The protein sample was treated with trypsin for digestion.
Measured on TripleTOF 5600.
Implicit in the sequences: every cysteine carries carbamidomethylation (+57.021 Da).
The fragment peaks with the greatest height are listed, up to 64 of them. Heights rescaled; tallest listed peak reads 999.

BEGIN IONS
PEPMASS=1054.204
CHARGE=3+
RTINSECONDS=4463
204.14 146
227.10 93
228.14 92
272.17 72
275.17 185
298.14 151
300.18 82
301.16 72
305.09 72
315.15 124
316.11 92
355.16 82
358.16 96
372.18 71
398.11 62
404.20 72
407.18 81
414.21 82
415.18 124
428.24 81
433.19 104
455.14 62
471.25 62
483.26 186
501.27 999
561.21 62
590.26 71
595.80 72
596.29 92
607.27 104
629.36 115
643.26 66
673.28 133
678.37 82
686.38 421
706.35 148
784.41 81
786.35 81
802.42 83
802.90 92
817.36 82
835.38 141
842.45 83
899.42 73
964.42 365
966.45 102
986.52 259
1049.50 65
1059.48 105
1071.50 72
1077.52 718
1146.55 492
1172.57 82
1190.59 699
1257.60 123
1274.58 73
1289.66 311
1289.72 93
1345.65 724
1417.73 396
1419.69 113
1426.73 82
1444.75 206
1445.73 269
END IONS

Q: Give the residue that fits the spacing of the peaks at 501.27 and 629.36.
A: The difference is 128.09, which corresponds to lysine (K), residue mass 128.09.

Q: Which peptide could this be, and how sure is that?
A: KYDAEVEELLVQWIVAQCGSGVGKPEAGK - 99%

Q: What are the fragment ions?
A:
ion	m/z
y5	501.27
y14	1345.65
b9	1077.52
b10	1190.59
y12	1146.55
y7	686.38
b12	1417.73
b8	964.42
b11	1289.66
y11	986.52
y5-H2O	483.26
y3	275.17
b6	706.35
y2	204.14
b7	835.38
int DAEV	415.18
int QW	315.15
y13-NH3	1257.60
y6	629.36
b9-H2O	1059.48
b5	607.27
int EVE	358.16
int PE	227.10
int DAE	316.11
b13 2+	802.42
b10-H2O	1172.57
y15-H2O	1426.73
int VQW	414.21
b10 2+	595.80

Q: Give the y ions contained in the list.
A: y2, y3, y5, y6, y7, y11, y12 and y14.

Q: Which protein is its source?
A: Transgelin (LOC110507556, A0A060WCS8), residues 30 to 58.

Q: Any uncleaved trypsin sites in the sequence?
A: The enzyme failed to cut after K1, giving a count of 1.